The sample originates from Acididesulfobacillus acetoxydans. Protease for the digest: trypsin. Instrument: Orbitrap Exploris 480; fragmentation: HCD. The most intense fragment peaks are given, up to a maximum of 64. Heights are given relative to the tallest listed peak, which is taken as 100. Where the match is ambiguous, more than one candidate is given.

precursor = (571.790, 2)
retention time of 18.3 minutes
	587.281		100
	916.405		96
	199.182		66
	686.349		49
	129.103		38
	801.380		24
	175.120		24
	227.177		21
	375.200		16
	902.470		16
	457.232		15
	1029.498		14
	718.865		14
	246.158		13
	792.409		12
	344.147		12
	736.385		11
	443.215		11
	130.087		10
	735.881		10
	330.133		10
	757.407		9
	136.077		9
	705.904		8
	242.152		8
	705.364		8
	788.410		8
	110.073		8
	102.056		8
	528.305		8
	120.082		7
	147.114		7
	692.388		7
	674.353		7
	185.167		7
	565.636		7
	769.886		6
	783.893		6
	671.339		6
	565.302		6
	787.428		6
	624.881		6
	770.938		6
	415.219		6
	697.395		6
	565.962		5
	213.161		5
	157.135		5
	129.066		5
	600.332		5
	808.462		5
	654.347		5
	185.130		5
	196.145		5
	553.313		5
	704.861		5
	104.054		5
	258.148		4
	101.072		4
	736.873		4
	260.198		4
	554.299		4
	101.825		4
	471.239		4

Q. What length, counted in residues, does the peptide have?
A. Residue count: 10.

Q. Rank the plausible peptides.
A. LLDDVPDEAR
Reliability: confident
Close rivals: n/a

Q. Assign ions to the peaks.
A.
- 102.056: imm(E)
- 175.120: y1
- 199.182: a2
- 227.177: b2
- 246.158: y2
- 330.133: internal DDV
- 344.147: internal LDD
- 375.200: y3
- 443.215: internal LDDV
- 457.232: b4
- 587.281: y5
- 686.349: y6
- 801.380: y7
- 916.405: y8
- 1029.498: y9

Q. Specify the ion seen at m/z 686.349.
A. You are looking at y6 at m/z 686.349, which corresponds to the last 6 residues (VPDEAR), charge 1+.

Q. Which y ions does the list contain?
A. y1, y2, y3, y5, y6, y7, y8 and y9.

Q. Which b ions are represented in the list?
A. b2 and b4.